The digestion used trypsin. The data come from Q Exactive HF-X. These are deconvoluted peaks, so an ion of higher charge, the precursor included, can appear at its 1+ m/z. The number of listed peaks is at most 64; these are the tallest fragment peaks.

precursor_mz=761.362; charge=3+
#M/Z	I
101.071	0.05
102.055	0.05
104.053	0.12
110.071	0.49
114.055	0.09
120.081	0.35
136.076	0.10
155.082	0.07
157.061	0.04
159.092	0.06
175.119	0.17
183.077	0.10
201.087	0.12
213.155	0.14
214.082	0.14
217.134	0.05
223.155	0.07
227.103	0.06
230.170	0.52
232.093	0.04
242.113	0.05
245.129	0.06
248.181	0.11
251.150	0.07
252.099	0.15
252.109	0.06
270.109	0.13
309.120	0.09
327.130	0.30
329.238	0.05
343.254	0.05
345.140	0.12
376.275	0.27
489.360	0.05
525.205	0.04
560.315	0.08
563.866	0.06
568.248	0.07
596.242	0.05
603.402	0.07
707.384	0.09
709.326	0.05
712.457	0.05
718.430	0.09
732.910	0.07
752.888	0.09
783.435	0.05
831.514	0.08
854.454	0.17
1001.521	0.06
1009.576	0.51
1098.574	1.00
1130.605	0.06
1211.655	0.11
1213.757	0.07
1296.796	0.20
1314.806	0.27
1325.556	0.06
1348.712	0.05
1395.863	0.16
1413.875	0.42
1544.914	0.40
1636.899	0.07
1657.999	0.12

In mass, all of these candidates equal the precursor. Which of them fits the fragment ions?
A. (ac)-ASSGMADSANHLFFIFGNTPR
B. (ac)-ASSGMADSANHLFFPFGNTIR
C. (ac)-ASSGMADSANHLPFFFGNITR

Which one? C, (ac)-ASSGMADSANHLPFFFGNITR. Series b and y, matched ions: 7 for A, 9 for B and 11 for C.

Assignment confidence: 99%
Peaks accounted for:
ion	m/z
y9+	1098.574
Imm-H	110.071
Imm-F	120.081
b4-H2O+	327.130
y1+	175.119
y7+	854.454
int SSG-H2O	214.082
b3-H2O+	270.109
b2+	201.087
b4+	345.140
Imm-M	104.053
y10+	1211.655
b2-H2O+	183.077
b1+	114.055
y6+	707.384
y5+	560.315
y8+	1001.521
y11+	1348.712
int SSG	232.093